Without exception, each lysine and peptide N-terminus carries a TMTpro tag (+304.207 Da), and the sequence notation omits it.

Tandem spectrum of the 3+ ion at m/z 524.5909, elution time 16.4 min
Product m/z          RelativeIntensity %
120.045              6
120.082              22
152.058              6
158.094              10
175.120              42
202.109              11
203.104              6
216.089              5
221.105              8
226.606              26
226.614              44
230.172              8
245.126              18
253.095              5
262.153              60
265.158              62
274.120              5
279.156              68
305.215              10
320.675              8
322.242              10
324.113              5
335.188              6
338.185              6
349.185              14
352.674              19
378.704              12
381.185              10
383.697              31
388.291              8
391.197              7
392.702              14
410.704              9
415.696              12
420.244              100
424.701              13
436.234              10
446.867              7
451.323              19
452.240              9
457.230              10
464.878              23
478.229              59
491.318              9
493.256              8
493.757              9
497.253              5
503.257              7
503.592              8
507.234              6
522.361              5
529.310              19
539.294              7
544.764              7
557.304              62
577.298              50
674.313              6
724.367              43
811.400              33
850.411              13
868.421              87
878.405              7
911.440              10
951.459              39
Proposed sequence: DHM[+15.9949]GSFVSESR
Probability correct: 99%
Molecular formula: C59[13C]7H103N17[15N]2O23S | Monoisotopic mass: 1570.7370 Da | Bonds covered: 10 of 10 | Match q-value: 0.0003 | From protein: Mitochondrial potassium channel ATP-binding subunit (Abcb8, Q9CXJ4) | Position in protein: 164-174 | Taxon: Mus musculus
Ions assigned:
ion	m/z
b1	420.244
y8	868.421
b2²⁺	279.156
b2	557.304
y2	262.153
y4	478.229
y5	577.298
y6	724.367
y1	175.120
y9-CH4SO	951.459
y7	811.400
imm. F	120.082
a2	529.310
b3²⁺	352.674
y2-NH3	245.126
b5²⁺	424.701
y8-H2O	850.411
b5-H2O²⁺	415.696
b4²⁺	381.185
cleaved tag	305.215
y1-NH3	158.094
p-CH4SO³⁺ isotope	503.592
p-CH4SO³⁺	503.257
y3	391.197
b2-H2O	539.294

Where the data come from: In terms of species, the sample is from Mus musculus. Neocortex tissue fractions run on short gels, in-gel trypsin digestion, TMT 18-plex labelling, pooling, basic pH reverse phase fractionation, nano C18 LC-MS/MS (90 min gradient) in data-dependent HCD mode on an Orbitrap. Conditions of this sample: run type: fraction series; material: neocortex; fraction: basic pH fraction 54. Digestion protease: trypsin. Acquisition details: instrument Orbitrap Exploris 480, fragmentation HCD.